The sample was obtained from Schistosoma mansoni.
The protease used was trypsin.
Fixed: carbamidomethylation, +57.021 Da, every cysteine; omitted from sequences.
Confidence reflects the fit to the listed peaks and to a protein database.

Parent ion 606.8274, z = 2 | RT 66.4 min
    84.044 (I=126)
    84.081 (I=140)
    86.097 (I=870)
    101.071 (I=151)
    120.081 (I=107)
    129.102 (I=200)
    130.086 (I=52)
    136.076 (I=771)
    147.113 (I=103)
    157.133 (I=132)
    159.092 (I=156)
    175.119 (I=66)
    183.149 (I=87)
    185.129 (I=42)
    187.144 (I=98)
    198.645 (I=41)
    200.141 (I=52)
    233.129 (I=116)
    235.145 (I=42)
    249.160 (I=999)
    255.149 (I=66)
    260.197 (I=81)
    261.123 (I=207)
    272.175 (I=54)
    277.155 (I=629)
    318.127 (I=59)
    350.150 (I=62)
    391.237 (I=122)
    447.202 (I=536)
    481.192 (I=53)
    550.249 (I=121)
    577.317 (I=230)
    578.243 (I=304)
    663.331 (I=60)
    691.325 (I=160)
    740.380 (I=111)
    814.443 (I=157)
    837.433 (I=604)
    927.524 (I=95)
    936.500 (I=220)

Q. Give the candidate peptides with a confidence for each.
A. IYVPYWMLK
Conf.: confident

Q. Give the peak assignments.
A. 249.160 is a_2, 86.097 is Imm-L/I, 136.076 is Imm-Y, 277.155 is b_2, 837.433 is y_6, 447.202 is int(PYW), 578.243 is int(PYWM), 577.317 is y_4, 936.500 is y_7, 261.123 is int(PY), 129.102 is y_1-H2O, 691.325 is int(PYWML), 159.092 is Imm-W, 84.081 is Imm-K-NH3, 391.237 is y_3, 233.129 is int(PY-CO), 740.380 is y_5, 147.113 is y_1, 260.197 is y_2, 350.150 is int(YW), 318.127 is int(WM), 481.192 is int(YWM), 130.086 is y_1-NH3

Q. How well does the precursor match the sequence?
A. The calculated m/z equals 606.8279; accordingly, the error equals -0.9 ppm.

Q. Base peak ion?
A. The signal at m/z 249.160 is annotated a_2: the first 2 residues (IY), charge 1+, minus CO.

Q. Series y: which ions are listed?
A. y1, y2, y3, y4, y5, y6 and y7.